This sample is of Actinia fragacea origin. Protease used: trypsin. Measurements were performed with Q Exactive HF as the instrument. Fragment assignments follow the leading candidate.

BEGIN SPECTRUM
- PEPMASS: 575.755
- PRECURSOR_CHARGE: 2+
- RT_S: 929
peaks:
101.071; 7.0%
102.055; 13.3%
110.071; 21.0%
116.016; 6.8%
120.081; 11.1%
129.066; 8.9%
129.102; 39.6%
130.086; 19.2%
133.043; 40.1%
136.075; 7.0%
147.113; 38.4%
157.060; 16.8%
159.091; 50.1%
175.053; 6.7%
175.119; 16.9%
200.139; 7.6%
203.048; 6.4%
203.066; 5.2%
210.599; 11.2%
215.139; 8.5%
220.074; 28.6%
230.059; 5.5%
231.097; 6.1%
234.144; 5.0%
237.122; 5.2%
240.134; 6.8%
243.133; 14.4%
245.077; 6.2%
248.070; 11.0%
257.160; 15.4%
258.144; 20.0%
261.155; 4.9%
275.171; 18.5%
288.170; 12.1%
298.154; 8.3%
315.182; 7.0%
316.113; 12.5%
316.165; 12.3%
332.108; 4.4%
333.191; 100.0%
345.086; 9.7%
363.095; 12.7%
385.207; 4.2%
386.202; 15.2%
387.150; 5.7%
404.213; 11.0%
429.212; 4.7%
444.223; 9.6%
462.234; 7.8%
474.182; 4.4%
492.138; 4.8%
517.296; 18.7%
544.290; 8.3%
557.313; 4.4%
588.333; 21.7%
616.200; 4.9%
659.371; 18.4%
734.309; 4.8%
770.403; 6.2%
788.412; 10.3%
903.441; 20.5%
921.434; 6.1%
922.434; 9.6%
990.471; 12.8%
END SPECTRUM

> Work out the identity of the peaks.
m/z 147.11: y1
m/z 275.17: y2
m/z 404.21: y3
m/z 517.30: y4
m/z 588.33: y5
m/z 659.37: y6
m/z 788.41: y7
m/z 903.44: y8
m/z 990.47: y9
m/z 248.07: b2
m/z 363.10: b3
m/z 492.14: b4
m/z 129.10: y1-H2O
m/z 130.09: y1-NH3
m/z 257.16: y2-H2O
m/z 258.14: y2-NH3
m/z 386.20: y3-H2O
m/z 770.40: y7-H2O
m/z 230.06: b2-H2O
m/z 345.09: b3-H2O
m/z 616.20: b6-H2O
m/z 133.04: a1
m/z 220.07: a2
m/z 316.11: int. DEA
m/z 332.11: int. SDE
m/z 385.21: int. EAAL
m/z 387.15: int. DEAA
m/z 101.07: immonium Q
m/z 102.06: immonium E

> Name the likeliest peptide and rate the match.
C[Carbamidomethyl]SDEAALEQK
Chance of being right: 99%
Competing matches: none found

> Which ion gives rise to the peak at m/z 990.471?
The identity of the m/z 990.471 peak is y9: the last 9 residues (SDEAALEQK), charge 1+.

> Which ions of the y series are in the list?
y1, y2, y3, y4, y5, y6, y7, y8 and y9.

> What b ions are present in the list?
b2, b3 and b4.

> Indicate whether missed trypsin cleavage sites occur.
Zero missed sites.